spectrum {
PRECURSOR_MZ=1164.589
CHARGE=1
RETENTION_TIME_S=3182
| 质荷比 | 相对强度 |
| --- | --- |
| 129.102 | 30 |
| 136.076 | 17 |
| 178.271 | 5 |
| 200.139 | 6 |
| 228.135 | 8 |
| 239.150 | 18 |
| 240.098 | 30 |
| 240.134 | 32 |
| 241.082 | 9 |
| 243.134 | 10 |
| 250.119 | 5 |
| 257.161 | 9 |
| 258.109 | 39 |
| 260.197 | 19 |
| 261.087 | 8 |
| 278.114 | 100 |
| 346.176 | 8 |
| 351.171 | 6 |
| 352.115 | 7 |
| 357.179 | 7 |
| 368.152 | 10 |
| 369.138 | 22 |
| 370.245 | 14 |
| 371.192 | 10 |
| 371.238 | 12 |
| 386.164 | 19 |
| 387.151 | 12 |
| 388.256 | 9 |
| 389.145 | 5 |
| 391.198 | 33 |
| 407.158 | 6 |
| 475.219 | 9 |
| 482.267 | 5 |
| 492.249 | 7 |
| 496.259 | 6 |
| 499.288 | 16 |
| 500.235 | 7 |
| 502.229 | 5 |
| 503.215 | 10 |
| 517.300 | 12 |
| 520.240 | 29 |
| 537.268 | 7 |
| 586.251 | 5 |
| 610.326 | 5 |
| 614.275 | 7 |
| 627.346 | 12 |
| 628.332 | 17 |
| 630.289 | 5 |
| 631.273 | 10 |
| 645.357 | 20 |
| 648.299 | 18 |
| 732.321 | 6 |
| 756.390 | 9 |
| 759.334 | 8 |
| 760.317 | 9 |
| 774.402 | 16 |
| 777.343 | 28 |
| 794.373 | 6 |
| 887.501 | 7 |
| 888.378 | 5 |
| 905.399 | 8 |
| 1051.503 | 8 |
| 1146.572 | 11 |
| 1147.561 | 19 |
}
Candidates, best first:
  YNIEQEQKL (prob. 0.99)
Modifications: none | Formula: C51H81N13O18 | Monoisotopic mass: 1163.5823 Da | Explained intensity: 72% | Bond coverage: 6 of 8 | Measured neutral mass: 1163.582 Da
Fragment annotation: y2 260.197, y3 388.256, y4 517.300, y5 645.357, y6 774.402, b2 278.114, b3 391.198, b4 520.240, b5 648.299, b6 777.343, b7 905.399, y3-H2O 370.245, y4-H2O 499.288, y5-H2O 627.346, y5-NH3 628.332, y6-H2O 756.390, b4-H2O 502.229, b4-NH3 503.215, b5-H2O 630.289, b5-NH3 631.273, b6-H2O 759.334, b6-NH3 760.317, b7-NH3 888.378, a2 250.119, a4 492.249, parent-H2O 1146.572, parent-NH3 1147.561, int(NI-CO) 200.139, int(NI) 228.135, int(EQ-H2O) 240.098, int(IE) 243.134, int(QK) 257.161, int(EQ) 258.109, int(NIE) 357.179, int(EQE-H2O) 369.138, int(IEQ) 371.192, int(EQE) 387.151, int(IEQE) 500.235, immonium Y 136.076

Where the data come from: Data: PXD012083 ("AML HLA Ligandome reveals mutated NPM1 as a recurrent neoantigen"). Sample from Homo sapiens. Conditions of this sample: clinical group: acute myeloid leukemia; extract: HLA-bound peptides (immunoprecipitation). Undigested sample; no protease applied. MS/MS fragmentation: HCD.